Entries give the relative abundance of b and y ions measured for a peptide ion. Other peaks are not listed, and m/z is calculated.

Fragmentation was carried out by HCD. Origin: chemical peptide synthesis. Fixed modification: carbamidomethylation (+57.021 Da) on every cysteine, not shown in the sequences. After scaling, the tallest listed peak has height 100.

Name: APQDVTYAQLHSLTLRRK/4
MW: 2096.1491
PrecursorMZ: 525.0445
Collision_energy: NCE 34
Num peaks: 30
147.113 21 y1
169.097 23 b2
297.156 5 b3
303.214 2 y2
337.545 18 y8³⁺
375.240 8 y9³⁺
393.769 2 y6²⁺
412.183 7 b4
417.926 4 y10³⁺
437.285 27 y7²⁺
441.605 17 y11³⁺
495.960 29 y12³⁺
505.815 91 y8²⁺
511.251 7 b5
529.642 24 y13³⁺
562.357 81 y9²⁺
562.665 4 y14³⁺
601.008 7 y15³⁺
612.299 6 b6
626.386 64 y10²⁺
643.694 2 y16³⁺
661.904 100 y11²⁺
676.045 3 y17³⁺
743.436 88 y12²⁺
775.362 6 b7
793.960 58 y13²⁺
843.494 14 y14²⁺
846.399 2 b8
901.008 11 y15²⁺
965.037 2 y16²⁺

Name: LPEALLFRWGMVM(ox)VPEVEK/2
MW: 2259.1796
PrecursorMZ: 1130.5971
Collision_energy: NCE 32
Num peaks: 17
147.113 10 y1
211.144 6 b2
276.155 16 y2
340.187 6 b3
375.224 19 y3
411.224 11 b4
504.266 2 y4
524.308 12 b5
601.319 100 y5
637.392 5 b6
700.388 10 y6
780.907 8 b13²⁺
830.441 2 b14²⁺
847.423 7 y7
940.561 6 b8
1314.703 3 b11
1413.771 6 b12

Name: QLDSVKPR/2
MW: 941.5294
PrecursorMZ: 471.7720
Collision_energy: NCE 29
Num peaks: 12
175.119 18 y1
242.150 8 b2
272.172 50 y2
293.687 18 y5²⁺
351.201 17 y6²⁺
357.177 2 b3
400.267 36 y3
407.743 12 y7²⁺
499.335 17 y4
586.367 34 y5
701.394 100 y6
814.478 7 y7

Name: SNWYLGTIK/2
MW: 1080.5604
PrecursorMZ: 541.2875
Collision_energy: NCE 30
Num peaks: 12
147.113 16 y1
202.082 56 b2
260.197 10 y2
361.245 6 y3
388.162 17 b3
418.266 42 y4
440.750 4 y7²⁺
531.350 80 y5
551.225 1 b4
694.413 93 y6
880.493 100 y7
994.536 2 y8

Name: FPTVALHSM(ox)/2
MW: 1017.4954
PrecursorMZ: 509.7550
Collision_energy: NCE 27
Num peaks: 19
166.053 8 y1
245.128 17 b2
253.085 10 y2
337.171 2 y6²⁺
346.176 6 b3
383.716 2 b7²⁺
387.694 2 y7²⁺
390.144 11 y3
436.221 100 y8²⁺
445.245 2 b4
503.228 6 y4
516.282 2 b5
574.265 29 y5
629.366 3 b6
673.334 21 y6
766.425 4 b7
774.381 48 y7
853.457 4 b8
871.434 12 y8

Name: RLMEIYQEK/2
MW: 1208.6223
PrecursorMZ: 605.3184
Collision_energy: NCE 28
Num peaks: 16
147.113 44 y1
270.192 4 b2
276.155 38 y2
401.233 5 b3
403.715 7 b6²⁺
404.214 18 y3
467.744 4 b7²⁺
530.276 40 b4
567.277 21 y4
643.360 93 b5
680.361 10 y5
806.423 96 b6
809.404 3 y6
934.482 100 b7
1053.529 7 y8
1063.524 78 b8

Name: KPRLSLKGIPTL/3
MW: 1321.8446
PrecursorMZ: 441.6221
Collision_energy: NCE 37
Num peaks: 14
132.102 100 y1
233.150 45 y2
330.202 37 y3
348.232 9 b6²⁺
382.256 6 b3
412.279 13 b7²⁺
440.790 54 b8²⁺
497.332 18 b9²⁺
545.858 6 b10²⁺
582.372 31 b5
695.456 66 b6
823.551 29 b7
880.573 34 b8
993.657 18 b9

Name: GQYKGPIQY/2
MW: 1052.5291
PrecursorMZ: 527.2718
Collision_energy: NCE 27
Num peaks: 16
182.081 75 y1
186.087 68 b2
310.140 28 y2
316.164 14 b6²⁺
349.151 10 b3
372.706 11 b7²⁺
423.224 2 y3
436.735 13 b8²⁺
520.277 3 y4
534.267 13 b5
577.298 13 y5
631.320 6 b6
705.393 18 y6
744.404 100 b7
868.456 66 y7
872.462 42 b8

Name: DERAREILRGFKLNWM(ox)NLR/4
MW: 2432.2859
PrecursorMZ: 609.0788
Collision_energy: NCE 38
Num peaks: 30
175.119 100 y1
245.077 12 b2
288.203 15 y2
314.662 28 b5²⁺
368.184 6 y5²⁺
379.183 17 b6²⁺
380.548 9 b9³⁺
399.555 4 b10³⁺
401.178 6 b3
402.246 50 y3
413.222 4 y9³⁺
448.577 4 b11³⁺
491.276 21 b12³⁺
528.970 28 b13³⁺
549.281 27 y4
566.985 54 b14³⁺
570.318 18 b9²⁺
598.828 11 b10²⁺
602.666 5 y14³⁺
628.316 13 b5
629.011 22 b15³⁺
672.363 46 b11²⁺
678.023 8 b16³⁺
678.379 10 y16³⁺
716.037 6 b17³⁺
735.361 13 y5
736.410 19 b12²⁺
792.952 10 b13²⁺
849.404 12 y6
849.974 12 b14²⁺